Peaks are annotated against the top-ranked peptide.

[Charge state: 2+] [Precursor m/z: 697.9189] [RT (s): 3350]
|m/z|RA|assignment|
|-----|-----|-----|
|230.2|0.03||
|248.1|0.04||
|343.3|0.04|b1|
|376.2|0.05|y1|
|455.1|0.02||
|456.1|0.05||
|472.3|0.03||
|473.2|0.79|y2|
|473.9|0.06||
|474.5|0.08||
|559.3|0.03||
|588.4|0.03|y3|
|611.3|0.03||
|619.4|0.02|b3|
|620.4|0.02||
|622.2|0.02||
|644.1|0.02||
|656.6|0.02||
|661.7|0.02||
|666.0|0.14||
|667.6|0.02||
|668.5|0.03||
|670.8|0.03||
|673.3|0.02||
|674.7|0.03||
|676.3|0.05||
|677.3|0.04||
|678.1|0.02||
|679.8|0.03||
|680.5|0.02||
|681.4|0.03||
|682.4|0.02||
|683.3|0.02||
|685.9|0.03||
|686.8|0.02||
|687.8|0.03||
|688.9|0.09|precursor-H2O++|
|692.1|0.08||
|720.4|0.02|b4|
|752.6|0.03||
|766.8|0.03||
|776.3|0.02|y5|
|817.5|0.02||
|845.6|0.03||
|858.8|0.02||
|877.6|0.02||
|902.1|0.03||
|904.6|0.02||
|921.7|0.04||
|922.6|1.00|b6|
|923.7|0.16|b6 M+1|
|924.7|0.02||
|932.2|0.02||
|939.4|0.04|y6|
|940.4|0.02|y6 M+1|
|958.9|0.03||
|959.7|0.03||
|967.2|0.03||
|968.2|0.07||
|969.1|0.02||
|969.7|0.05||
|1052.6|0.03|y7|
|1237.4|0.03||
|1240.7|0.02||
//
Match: [+229.1629]-LIYTSDPK[+229.1629], probability 99%
Modified residues: a TMT 6/10/11-plex tag on the N-terminus and a TMT 6/10/11-plex tag on K8
Molecular formula: C59[13C]8H109N11[15N]2O18
Monoisotopic mass: 1393.8223 Da
Explained intensity: 58%
Order not shown by the fragments: none

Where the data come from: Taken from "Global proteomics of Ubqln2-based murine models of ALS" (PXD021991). The study covers Homo sapiens and Mus musculus. Peptides were produced with trypsin as the protease. Precursor fragmentation: CID. The fragment scans are low resolution (about ±0.5 m/z).